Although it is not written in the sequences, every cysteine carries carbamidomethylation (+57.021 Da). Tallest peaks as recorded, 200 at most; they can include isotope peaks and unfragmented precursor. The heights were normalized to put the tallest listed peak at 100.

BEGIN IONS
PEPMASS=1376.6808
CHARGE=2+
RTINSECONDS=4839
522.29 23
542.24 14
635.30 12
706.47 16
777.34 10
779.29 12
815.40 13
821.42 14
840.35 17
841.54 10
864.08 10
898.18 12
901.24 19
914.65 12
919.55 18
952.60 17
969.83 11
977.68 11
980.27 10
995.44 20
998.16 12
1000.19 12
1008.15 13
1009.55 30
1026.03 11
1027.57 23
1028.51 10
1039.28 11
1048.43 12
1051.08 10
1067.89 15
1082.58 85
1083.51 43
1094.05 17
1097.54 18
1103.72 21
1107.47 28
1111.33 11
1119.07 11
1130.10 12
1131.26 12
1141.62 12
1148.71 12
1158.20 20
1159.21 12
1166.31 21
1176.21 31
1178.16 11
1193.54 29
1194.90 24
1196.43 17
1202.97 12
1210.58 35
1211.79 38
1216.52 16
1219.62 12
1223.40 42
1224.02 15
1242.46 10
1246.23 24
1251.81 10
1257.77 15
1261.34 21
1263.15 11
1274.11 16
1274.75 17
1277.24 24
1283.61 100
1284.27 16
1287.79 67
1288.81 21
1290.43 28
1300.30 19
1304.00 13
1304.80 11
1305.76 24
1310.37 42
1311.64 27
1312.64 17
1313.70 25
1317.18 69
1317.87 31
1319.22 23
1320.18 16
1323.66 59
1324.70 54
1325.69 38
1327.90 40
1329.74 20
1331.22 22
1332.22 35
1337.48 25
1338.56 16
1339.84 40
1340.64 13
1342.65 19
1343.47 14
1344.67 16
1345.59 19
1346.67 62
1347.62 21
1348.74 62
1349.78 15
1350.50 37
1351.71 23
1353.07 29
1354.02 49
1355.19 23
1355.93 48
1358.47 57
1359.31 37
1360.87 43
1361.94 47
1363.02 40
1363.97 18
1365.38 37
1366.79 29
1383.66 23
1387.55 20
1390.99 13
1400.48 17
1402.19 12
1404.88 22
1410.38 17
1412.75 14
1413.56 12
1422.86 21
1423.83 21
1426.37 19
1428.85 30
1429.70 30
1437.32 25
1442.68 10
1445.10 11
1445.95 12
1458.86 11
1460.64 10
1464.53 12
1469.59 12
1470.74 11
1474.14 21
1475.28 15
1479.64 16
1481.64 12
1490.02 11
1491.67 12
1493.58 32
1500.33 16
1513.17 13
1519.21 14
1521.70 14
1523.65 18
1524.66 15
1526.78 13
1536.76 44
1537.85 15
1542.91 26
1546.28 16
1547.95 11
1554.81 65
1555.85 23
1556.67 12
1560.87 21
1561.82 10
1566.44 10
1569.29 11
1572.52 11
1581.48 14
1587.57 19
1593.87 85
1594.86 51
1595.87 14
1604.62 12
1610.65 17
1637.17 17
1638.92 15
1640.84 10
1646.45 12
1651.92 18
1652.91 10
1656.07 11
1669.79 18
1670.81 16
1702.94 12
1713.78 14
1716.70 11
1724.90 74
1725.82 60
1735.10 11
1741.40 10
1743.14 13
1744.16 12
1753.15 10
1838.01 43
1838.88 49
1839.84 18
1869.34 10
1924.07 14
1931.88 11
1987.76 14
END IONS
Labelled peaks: 522.29: y4, 706.47: y6, 821.42: y7, 1082.58: y10, 1210.58: y11, 1323.66: y12, 1422.86: y13, 1536.76: y14, 1593.87: y15, 1724.90: y16, 1838.01: y17, 815.40: b8, 1027.57: b10, 1329.74: b13, 1669.79: b16, 1009.55: b10-H2O, 1311.64: b13-H2O, 1028.51: b10 isotope, 1083.51: y10 isotope, 1324.70: y12 isotope, 1423.83: y13 isotope, 1537.85: y14 isotope, 1594.86: y15 isotope, 1670.81: b16 isotope, 1725.82: y16 isotope, 1838.88: y17 isotope
Putative peptide: VSPETVDSVIMGNVLQSSSDAIYLAR picked at isotope +1 [75%]; alternatively VSPETVDSVIMGN(deam)VLQSSSDAIYLAR [5%]; alternatively none of these [20%]
Either deamidation, or the instrument picked a heavier isotope.
Protein: 3-ketoacyl-CoA thiolase, mitochondrial (ACAA2, P42765); Position in protein: 46-71

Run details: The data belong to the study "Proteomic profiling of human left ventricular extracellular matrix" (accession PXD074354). This one is from Homo sapiens. Digestion enzyme: trypsin. Run on LTQ Orbitrap, fragmented with CID. Expect fragment mass errors of up to 0.5 m/z.